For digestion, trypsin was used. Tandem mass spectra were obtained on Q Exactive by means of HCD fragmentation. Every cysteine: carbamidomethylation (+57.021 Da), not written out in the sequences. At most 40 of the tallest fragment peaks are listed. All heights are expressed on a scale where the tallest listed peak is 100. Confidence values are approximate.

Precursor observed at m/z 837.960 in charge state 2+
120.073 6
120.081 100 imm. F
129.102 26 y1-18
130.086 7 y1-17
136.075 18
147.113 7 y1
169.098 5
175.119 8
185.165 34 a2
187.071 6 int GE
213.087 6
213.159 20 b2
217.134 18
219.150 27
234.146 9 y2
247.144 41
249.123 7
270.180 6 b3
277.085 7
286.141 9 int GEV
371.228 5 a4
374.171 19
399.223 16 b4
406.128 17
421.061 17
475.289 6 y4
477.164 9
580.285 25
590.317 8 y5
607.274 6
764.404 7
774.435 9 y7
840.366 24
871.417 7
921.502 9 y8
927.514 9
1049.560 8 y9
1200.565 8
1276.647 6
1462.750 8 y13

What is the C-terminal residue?
That is lysine (K).

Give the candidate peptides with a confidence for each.
1) VLGEVQQFALDQLSK	confident, 99%